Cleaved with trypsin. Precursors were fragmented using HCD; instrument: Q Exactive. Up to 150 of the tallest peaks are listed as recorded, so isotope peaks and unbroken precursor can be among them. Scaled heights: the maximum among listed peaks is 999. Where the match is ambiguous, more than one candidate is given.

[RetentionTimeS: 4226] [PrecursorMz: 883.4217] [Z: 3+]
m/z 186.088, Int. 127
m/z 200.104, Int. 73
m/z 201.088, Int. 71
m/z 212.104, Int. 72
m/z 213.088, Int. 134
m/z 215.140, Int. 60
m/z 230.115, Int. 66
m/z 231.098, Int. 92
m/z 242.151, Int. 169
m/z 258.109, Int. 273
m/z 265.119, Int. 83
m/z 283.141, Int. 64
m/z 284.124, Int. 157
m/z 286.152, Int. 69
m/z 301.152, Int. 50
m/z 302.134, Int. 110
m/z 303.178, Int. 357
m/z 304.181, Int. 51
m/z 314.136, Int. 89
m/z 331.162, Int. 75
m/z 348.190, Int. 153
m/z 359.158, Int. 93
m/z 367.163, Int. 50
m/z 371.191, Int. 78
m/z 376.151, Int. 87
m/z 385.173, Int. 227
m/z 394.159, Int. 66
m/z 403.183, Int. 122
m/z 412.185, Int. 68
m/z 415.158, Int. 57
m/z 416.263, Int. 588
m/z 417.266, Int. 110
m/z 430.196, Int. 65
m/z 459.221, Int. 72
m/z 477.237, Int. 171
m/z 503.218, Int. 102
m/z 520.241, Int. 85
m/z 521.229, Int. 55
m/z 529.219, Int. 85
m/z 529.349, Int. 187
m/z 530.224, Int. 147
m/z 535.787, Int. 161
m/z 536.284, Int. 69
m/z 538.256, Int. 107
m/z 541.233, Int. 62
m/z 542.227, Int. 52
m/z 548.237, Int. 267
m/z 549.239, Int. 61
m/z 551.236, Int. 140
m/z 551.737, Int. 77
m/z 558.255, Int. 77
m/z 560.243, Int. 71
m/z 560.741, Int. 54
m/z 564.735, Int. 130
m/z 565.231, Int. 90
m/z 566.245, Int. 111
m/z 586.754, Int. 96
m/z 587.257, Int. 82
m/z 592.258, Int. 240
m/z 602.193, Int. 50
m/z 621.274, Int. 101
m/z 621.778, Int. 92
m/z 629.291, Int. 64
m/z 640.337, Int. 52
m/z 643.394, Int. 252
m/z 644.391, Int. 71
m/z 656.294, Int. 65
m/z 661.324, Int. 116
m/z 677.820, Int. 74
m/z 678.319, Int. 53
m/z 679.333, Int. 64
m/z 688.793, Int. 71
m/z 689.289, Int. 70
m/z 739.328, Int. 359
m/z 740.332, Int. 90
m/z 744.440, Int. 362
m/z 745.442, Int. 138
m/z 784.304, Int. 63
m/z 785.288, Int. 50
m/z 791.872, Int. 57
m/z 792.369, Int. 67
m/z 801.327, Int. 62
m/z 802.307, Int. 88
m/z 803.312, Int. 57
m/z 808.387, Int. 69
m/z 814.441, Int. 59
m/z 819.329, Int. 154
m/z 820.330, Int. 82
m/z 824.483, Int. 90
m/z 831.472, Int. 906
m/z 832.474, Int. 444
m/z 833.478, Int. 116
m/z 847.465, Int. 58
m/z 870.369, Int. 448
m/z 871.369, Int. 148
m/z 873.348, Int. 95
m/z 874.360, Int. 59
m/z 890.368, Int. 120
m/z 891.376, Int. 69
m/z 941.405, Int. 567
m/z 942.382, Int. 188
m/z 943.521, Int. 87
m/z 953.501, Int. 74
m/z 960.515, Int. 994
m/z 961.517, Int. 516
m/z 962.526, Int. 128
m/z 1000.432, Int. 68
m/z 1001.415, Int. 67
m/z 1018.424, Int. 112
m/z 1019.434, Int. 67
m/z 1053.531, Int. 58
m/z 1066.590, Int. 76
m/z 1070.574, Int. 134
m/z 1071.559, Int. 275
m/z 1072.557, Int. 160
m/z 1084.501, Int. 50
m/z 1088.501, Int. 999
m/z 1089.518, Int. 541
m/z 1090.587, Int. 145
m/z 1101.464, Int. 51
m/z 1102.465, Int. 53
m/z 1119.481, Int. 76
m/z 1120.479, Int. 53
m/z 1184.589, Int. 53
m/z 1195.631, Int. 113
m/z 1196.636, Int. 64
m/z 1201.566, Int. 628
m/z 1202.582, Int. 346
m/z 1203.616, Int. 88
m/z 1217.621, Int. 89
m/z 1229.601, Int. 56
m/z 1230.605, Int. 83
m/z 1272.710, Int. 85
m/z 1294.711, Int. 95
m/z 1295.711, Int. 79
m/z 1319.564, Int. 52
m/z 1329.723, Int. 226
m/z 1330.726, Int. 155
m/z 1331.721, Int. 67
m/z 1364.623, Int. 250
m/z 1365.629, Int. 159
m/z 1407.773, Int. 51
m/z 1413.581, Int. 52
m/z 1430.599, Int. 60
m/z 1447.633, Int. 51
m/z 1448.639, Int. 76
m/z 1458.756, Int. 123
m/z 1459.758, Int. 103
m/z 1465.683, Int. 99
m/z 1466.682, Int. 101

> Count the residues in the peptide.
The peptide is 25 residues long.

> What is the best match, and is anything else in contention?
1. NANDGM(ox)SLAQTAEGALQESTNILQR: secure

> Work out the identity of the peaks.
186.09 (b2+), 242.15 (internal GAL), 258.11 (internal AEG), 283.14 (internal AQT-H2O), 286.15 (y2-NH3+), 301.15 (internal AQT), 303.18 (y2+), 304.18 (y2+ M+1), 359.16 (internal TAEG), 371.19 (internal LQE), 415.16 (b4+), 416.26 (y3+), 417.27 (y3+ M+1), 430.20 (internal QTAE), 529.35 (y4+), 535.79 (y9-H2O++), 536.28 (y9-H2O++ M+1), 602.19 (b6-NH3+), 643.39 (y5+), 644.39 (y5+ M+1), 744.44 (y6+), 745.44 (y6+ M+1), 801.33 (b8-H2O+), 802.31 (b8-NH3+), 803.31 (b8-NH3+ M+1), 814.44 (y7-NH3+), 819.33 (b8+), 820.33 (b8+ M+1), 831.47 (y7+), 832.47 (y7+ M+1), 833.48 (y7+ M+2), 873.35 (b9-NH3+), 890.37 (b9+), 891.38 (b9+ M+1), 960.52 (y8+), 961.52 (y8+ M+1), 962.53 (y8+ M+2), 1000.43 (b10-H2O+), 1001.42 (b10-NH3+), 1018.42 (b10+), 1019.43 (b10+ M+1), 1070.57 (y9-H2O+), 1071.56 (y9-NH3+), 1072.56 (y9-NH3+ M+1), 1101.46 (b11-H2O+), 1102.47 (b11-NH3+), 1119.48 (b11+), 1120.48 (b11+ M+1), 1272.71 (y11+), 1319.56 (b13+), 1329.72 (y12+), 1330.73 (y12+ M+1), 1331.72 (y12+ M+2), 1430.60 (b15-NH3+), 1447.63 (b15+), 1448.64 (b15+ M+1), 1458.76 (y13+), 1459.76 (y13+ M+1)
Further peaks fit a co-eluting peptide: ATETYIFAMFDENSK (2+, m/z 883.90): 302.13 (b3+), 348.19 (y3+), 403.18 (b4+), 566.25 (b5+), 592.26 (y5+), 679.33 (b6+), 739.33 (y6+), 870.37 (y7+), 941.41 (y8+), 1201.57 (y10+), 1364.62 (y11+)